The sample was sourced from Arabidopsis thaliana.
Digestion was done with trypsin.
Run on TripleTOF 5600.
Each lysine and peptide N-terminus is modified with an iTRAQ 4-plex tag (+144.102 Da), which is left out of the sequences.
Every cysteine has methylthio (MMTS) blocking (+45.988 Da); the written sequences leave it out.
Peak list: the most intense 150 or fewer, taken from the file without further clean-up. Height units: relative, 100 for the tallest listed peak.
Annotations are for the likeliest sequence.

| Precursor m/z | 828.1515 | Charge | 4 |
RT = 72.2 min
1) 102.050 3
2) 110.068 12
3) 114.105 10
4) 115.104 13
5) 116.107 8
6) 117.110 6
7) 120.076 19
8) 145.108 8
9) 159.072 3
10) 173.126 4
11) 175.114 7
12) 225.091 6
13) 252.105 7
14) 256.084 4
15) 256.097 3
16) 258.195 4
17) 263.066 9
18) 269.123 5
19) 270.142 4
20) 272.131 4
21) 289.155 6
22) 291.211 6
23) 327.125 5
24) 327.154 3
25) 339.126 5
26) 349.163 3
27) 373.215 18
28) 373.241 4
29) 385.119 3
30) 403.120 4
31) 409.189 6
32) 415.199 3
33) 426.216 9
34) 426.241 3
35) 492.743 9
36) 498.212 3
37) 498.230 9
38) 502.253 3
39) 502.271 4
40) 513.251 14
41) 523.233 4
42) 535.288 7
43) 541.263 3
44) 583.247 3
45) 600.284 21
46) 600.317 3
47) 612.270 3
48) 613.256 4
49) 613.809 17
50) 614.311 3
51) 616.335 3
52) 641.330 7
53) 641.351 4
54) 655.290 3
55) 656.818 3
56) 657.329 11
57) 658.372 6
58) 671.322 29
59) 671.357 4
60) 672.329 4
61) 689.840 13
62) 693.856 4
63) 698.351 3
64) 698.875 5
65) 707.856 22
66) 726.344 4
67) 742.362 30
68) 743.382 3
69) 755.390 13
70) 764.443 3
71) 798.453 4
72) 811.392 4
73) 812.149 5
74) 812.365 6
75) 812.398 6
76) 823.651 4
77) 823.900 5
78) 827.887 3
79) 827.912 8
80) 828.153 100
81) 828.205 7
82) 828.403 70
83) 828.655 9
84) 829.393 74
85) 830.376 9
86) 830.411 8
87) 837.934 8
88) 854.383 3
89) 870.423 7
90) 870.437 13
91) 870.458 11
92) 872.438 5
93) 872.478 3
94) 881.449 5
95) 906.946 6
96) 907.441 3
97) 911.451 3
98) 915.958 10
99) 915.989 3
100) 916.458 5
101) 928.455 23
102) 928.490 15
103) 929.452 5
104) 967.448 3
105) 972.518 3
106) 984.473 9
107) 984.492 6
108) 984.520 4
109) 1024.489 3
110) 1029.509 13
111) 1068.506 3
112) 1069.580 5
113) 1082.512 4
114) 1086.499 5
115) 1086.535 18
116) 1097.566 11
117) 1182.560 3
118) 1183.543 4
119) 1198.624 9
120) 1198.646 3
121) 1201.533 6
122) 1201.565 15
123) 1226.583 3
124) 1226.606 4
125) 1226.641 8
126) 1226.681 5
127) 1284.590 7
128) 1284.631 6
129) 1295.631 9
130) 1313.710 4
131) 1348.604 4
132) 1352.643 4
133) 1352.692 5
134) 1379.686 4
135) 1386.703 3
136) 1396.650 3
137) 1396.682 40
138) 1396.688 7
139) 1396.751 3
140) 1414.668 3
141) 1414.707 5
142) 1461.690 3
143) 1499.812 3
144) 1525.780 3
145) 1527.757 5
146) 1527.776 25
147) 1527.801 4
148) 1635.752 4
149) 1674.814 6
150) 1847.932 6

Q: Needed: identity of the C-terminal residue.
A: Arginine, symbol R.

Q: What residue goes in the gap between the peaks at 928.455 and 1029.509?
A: That is a gap of 101.054, so it matches threonine (T) (residue mass 101.048).

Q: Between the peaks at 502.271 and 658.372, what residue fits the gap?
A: That is a gap of 156.101, so it matches arginine (R) (residue mass 156.101).

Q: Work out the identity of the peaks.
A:
- y3, 426.216
- y4, 513.251
- y5, 600.284
- y6, 671.322
- y7, 742.362
- y8²⁺, 415.199
- y9, 928.455
- y10, 1029.509
- y11, 1086.535
- y12, 1201.565
- y13, 1348.604
- y14, 1461.690
- y16, 1635.752
- b1, 258.195
- b2, 373.215
- b3, 502.271
- b4, 658.372
- b6, 870.437
- b7, 984.492
- b7²⁺, 492.743
- b8, 1097.566
- b9, 1226.606
- b9²⁺, 613.809
- b10²⁺, 657.329
- b11, 1414.707
- b11²⁺, 707.856
- b12, 1527.776
- b13, 1674.814
- b13²⁺, 837.934
- b14²⁺, 881.449
- b22²⁺, 1284.631
- y2-NH3, 272.131
- y3-NH3, 409.189
- y6-H2O²⁺, 327.154
- y8-H2O, 811.392
- y8-NH3, 812.365
- y9-NH3, 911.451
- y11-H2O, 1068.506
- y12-H2O, 1183.543
- y13-CH4SO, 1284.590
- b4-NH3, 641.330
- b7-NH3, 967.448
- b10-H2O, 1295.631
- b11-H2O, 1396.682
- b12-H2O²⁺, 755.390
- b14-H2O²⁺, 872.438
- b15-H2O²⁺, 915.958
- b20-H2O²⁺, 1182.560
- a8, 1069.580
- a9, 1198.624
- a11, 1386.703
- prec-CH4SO⁴⁺, 812.149
- prec-H2O⁴⁺, 823.651
- prec-NH3⁴⁺, 823.900
- prec⁴⁺, 828.153
- internal-DERP, 498.230
- imm. H, 110.068
- reporter, 114.105
- reporter, 115.104
- reporter, 116.107
- reporter, 117.110
- b9²⁺ isotope, 614.311
- y6 isotope, 672.329
- prec-CH4SO⁴⁺ isotope, 812.398
- prec⁴⁺ isotope, 828.403
- prec⁴⁺ 2nd isotope, 828.655
- b15-H2O²⁺ isotope, 916.458
- y9 isotope, 929.452

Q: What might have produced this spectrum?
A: LDERPDNIESTLFSSLM[Oxidation]DGTVSAASSHNR, confident, 99%

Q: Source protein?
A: Protein ROOT HAIR DEFECTIVE 3 homolog 2 (At5g45160, Q9FKE9), residues 594 to 622; number of other genes with the same peptide: 3.